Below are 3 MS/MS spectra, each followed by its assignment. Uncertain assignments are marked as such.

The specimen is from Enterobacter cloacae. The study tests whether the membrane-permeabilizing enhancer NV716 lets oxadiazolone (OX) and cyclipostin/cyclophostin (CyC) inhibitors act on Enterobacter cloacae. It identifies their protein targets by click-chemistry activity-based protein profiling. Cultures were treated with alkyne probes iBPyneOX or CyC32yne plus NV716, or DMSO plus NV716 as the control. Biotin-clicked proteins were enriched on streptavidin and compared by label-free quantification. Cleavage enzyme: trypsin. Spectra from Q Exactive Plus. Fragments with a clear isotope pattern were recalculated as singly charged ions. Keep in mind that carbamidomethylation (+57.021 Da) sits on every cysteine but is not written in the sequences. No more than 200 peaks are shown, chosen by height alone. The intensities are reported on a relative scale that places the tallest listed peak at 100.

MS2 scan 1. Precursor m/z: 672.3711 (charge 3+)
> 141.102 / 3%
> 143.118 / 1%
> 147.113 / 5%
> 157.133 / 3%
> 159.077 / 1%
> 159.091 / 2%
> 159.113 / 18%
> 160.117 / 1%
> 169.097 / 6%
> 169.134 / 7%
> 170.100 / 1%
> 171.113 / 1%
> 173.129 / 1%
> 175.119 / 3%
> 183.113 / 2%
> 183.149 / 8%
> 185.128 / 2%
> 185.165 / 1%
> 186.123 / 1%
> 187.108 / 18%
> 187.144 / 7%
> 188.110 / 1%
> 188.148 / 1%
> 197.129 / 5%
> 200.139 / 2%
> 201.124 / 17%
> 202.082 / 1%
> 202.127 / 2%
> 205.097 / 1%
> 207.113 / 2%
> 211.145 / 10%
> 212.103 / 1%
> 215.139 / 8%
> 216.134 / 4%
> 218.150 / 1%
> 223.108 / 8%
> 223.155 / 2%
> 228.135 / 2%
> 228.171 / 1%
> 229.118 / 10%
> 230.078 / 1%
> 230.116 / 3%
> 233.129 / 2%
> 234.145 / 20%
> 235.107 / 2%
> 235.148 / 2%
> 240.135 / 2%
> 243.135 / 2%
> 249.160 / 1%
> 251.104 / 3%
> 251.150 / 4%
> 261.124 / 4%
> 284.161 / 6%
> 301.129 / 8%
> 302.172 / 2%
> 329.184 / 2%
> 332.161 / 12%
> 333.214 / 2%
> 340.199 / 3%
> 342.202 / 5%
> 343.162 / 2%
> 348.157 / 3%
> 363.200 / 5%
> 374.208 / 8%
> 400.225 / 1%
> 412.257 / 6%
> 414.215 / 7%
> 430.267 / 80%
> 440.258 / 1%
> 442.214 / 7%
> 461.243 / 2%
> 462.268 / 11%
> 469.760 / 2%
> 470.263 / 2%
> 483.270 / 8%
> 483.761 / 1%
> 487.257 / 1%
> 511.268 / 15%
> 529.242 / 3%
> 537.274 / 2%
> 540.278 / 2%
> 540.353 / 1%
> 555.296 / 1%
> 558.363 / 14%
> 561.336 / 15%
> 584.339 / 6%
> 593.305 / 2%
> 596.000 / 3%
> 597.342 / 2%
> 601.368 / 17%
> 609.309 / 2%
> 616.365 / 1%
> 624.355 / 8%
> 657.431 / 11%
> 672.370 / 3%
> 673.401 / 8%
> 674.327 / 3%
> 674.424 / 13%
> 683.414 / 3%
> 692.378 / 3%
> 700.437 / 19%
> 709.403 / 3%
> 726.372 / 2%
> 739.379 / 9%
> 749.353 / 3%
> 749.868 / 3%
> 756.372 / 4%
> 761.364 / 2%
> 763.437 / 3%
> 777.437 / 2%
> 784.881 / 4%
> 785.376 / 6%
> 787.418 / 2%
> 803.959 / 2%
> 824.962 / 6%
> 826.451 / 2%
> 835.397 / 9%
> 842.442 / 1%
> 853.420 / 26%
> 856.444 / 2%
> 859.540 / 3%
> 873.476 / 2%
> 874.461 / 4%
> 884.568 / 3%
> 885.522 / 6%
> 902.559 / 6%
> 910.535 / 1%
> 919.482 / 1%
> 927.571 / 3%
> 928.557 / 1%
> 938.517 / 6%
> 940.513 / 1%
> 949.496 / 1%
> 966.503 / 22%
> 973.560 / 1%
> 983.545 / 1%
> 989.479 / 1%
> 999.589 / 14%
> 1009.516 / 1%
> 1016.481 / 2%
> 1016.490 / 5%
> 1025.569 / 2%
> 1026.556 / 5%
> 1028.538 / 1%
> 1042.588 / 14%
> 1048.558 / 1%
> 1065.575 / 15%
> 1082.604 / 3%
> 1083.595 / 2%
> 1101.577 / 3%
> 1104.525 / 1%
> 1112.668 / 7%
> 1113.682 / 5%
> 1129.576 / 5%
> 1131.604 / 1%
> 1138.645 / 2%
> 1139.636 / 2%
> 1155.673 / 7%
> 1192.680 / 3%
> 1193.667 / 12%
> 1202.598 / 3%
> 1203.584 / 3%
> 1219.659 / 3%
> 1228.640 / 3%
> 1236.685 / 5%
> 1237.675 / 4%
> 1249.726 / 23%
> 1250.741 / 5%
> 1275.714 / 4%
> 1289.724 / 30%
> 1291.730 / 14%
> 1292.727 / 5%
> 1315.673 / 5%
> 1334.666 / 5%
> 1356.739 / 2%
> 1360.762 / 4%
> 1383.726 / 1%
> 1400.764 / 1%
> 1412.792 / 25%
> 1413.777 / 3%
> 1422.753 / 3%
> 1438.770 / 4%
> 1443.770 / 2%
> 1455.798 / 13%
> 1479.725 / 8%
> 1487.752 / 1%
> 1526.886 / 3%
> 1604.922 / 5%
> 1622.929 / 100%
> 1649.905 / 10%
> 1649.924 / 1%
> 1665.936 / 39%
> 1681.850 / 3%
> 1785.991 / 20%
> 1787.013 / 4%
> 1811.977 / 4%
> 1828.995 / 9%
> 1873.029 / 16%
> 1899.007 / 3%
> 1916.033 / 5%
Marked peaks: {"147.113": "y1 +K", "234.145": "y2 +S", "333.214": "y3 +V", "430.267": "y4 +P", "601.368": "y5 +K(+43.01)", "700.437": "y6 +V", "927.571": "y8 +NI", "1042.588": "y9 +D", "1155.673": "y10 +I", "1455.798": "y12 +YH", "1665.936": "y14 +PI", "1828.995": "y15 +Y", "1916.033": "y16 +S", "187.108": "b2 +VS", "487.257": "b8 2+", "1315.673": "b11 +DNI", "216.134": "y2-H2O", "412.257": "y4-H2O", "584.339": "y5-NH3", "683.414": "y6-NH3", "910.535": "y8-NH3", "1025.569": "y9-NH3", "1138.645": "y10-NH3", "1275.714": "y11-NH3", "1438.770": "y12-NH3", "824.962": "y14-NH3 2+", "1811.977": "y15-NH3", "1899.007": "y16-NH3", "169.097": "b2-H2O", "332.161": "b3-H2O", "159.113": "a2", "672.370": "precursor 3+", "284.161": "int PVS", "343.162": "int IDN", "348.157": "int SYP", "374.208": "int YPI", "414.215": "int IYH", "461.243": "int SYPI", "511.268": "int PIYH", "529.242": "int YHID", "537.274": "int YPIY", "624.355": "int PIYHI", "739.379": "int PIYHID", "160.117": "a2 13C", "170.100": "b2-H2O 13C", "188.110": "b2 13C", "235.148": "y2 13C"}
Peptide call: VSYPIYHIDNIVK(+43.01)PVSK
Estimated probability: 0.90
Bonds covered: 13 of 16
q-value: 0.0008

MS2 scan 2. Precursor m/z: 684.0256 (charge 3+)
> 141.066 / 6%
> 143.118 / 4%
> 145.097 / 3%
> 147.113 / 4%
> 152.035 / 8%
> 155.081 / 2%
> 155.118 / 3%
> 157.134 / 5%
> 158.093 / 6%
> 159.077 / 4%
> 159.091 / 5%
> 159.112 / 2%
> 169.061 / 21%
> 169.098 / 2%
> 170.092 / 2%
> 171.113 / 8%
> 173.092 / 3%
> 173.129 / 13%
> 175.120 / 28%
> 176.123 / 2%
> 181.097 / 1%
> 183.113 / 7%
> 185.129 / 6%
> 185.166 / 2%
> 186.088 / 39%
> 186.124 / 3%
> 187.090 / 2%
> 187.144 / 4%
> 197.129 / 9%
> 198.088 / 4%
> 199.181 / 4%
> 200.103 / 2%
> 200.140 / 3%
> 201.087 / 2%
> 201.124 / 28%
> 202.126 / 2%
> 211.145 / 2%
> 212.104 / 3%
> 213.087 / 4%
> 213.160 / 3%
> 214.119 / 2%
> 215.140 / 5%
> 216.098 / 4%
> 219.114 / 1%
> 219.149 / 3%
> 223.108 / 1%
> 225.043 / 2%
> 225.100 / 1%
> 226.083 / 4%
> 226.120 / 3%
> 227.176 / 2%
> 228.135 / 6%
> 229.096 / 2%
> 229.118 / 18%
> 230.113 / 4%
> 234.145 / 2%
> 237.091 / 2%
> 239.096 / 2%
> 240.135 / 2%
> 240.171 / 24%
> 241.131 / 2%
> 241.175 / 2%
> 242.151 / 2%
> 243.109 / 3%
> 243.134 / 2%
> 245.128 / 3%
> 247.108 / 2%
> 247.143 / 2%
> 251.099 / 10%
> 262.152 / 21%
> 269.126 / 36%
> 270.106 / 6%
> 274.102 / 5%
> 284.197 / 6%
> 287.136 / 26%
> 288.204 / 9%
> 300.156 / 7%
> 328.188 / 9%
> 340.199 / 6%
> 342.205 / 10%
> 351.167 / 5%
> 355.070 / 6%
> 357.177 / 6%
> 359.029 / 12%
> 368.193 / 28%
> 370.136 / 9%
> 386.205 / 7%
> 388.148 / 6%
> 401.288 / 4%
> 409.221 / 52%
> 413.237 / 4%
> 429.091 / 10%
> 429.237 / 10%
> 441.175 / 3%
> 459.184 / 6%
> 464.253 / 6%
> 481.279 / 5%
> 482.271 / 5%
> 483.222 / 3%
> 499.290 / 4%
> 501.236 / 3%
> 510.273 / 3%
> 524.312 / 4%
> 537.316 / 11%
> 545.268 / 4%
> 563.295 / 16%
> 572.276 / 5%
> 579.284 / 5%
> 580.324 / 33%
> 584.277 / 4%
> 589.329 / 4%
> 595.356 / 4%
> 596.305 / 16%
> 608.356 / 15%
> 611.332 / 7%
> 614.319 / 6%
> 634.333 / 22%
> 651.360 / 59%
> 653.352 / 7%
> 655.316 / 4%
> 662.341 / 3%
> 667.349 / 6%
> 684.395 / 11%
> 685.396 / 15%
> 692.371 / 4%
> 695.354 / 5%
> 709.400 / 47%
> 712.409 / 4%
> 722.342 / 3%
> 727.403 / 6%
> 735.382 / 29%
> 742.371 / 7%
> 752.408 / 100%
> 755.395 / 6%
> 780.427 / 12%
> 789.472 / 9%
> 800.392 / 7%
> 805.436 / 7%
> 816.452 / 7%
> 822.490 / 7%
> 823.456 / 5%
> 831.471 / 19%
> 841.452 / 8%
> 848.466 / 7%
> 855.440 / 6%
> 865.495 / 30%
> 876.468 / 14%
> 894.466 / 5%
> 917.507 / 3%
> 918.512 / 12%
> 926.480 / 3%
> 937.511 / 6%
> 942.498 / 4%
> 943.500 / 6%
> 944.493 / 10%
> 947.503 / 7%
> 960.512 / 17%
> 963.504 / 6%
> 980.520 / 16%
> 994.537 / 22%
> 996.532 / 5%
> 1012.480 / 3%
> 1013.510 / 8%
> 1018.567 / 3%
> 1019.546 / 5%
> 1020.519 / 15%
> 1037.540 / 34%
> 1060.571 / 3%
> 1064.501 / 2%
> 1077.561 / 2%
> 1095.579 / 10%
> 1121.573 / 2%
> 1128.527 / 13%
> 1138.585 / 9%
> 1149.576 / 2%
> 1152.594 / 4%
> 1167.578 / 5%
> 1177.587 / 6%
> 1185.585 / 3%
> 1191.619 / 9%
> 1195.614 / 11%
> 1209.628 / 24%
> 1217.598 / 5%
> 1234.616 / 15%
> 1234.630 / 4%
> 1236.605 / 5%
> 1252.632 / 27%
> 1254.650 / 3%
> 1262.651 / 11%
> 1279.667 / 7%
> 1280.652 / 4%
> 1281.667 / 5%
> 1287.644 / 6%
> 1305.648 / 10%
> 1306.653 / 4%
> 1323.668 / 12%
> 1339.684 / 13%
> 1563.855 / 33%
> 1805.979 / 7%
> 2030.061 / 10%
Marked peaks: {"175.120": "y1 +R", "262.152": "y2 +S", "409.221": "y3 +F", "580.324": "y4 +K(+43.01)", "651.360": "y5 +A", "752.408": "y6 +T", "865.495": "y7 +L", "980.520": "y8 +D", "1037.540": "y9 +G", "1138.585": "y10 +T", "1195.614": "y11 +G", "1252.632": "y12 +G", "1323.668": "y13 +A", "662.341": "y13 2+", "186.088": "b2 +GQ", "287.136": "b3 +T", "386.205": "b4 +V", "499.290": "b5 +L", "614.319": "b6 +D", "727.403": "b7 +L", "1185.585": "b13", "245.128": "y2-NH3", "563.295": "y4-NH3", "634.333": "y5-NH3", "735.382": "y6-NH3", "848.466": "y7-NH3", "1020.519": "y9-NH3", "510.273": "y9-H2O 2+", "1234.616": "y12-H2O", "1305.648": "y13-H2O", "169.061": "b2-NH3", "269.126": "b3-H2O", "270.106": "b3-NH3", "368.193": "b4-H2O", "481.279": "b5-H2O", "596.305": "b6-H2O", "780.427": "b8-H2O", "894.466": "b10-H2O", "1167.578": "b13-H2O", "1280.652": "b14-H2O", "158.093": "a2", "141.066": "int GT-H2O", "145.097": "int TA-CO", "155.081": "int TA-H2O", "157.134": "int LA-CO", "159.077": "int GT", "173.092": "int TA", "173.129": "int TV-CO", "183.113": "int TV-H2O", "185.129": "int LA", "185.166": "int VL-CO", "187.144": "int LT-CO", "197.129": "int LT-H2O", "198.088": "int GGT-H2O", "201.124": "int TV", "212.104": "int QT-H2O", "213.160": "int VL", "215.140": "int LT", "216.098": "int GGT", "229.118": "int LD", "230.113": "int QT", "242.151": "int LAG", "274.102": "int TGD", "300.156": "int DLA", "328.188": "int VLD", "342.205": "int LDL", "357.177": "int DLAG", "413.237": "int LDLA", "429.237": "int TVLD", "176.123": "y1 13C", "187.090": "b2 13C", "202.126": "int TV 13C", "1306.653": "y13-H2O 13C"}
Peptide call: GQTVLDLAGGTGDLTAK(+43.01)FSR
Estimated probability: 0.90
Bonds covered: 18 of 19
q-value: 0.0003

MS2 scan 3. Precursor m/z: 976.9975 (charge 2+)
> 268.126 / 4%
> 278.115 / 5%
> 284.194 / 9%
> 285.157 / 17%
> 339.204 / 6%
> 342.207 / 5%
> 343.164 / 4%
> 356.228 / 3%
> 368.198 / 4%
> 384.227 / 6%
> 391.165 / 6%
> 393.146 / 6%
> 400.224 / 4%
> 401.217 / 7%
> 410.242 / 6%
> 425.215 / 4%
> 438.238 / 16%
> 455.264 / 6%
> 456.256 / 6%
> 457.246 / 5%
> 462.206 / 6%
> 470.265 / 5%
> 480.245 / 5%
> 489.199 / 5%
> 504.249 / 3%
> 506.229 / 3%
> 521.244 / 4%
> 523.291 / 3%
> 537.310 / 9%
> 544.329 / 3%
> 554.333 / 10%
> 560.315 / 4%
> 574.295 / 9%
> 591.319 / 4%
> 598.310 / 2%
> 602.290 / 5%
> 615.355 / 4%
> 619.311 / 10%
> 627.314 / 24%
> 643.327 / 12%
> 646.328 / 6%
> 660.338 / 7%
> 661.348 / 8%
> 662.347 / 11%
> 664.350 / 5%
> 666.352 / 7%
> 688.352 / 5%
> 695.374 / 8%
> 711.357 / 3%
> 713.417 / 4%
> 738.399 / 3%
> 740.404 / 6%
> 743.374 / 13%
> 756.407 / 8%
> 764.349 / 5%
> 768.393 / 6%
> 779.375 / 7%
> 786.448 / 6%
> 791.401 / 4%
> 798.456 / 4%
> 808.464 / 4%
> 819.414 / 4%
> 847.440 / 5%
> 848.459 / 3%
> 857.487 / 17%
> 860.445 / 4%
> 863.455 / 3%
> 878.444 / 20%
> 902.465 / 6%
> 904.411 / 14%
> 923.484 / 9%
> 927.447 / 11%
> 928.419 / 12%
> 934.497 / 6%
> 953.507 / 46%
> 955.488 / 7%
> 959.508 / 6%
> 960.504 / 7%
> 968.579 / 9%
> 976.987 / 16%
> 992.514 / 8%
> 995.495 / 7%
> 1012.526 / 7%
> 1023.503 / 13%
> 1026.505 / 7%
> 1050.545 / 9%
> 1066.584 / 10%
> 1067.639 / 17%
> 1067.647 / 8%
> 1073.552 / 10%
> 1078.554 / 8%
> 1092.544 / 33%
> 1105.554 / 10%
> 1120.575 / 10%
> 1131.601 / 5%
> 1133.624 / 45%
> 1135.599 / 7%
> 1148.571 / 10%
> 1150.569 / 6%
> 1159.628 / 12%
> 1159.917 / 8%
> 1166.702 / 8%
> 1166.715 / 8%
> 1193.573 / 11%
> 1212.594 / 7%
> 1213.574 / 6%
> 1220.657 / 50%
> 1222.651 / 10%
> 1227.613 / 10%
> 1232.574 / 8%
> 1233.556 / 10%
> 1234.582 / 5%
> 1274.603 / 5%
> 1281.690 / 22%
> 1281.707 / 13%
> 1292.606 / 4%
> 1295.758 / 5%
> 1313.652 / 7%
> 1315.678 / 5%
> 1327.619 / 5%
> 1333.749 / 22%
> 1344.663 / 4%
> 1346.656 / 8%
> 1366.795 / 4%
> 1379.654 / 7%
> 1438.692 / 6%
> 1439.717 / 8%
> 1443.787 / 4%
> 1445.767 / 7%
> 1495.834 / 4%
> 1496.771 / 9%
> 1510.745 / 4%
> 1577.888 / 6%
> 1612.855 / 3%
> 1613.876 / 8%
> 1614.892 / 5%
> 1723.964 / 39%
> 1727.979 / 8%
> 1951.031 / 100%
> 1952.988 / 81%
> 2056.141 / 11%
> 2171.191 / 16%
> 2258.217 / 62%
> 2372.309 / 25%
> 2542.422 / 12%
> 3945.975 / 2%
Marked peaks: {"400.224": "y4", "953.507": "y9", "1066.584": "y10 +I", "598.310": "y11 2+ +E", "343.164": "b3 +DVQ", "1213.574": "b11", "860.445": "y16-H2O 2+"}
Peptide call: DVQTAEIEIDVLPEPGAR via the M+1 peak
Estimated probability: 0.20
Other possibilities: DVQ(+0.98)TAEIEIDVLPEPGAR (confidence 0.20); SCQQVKPFEQFGKELK (confidence 0.05)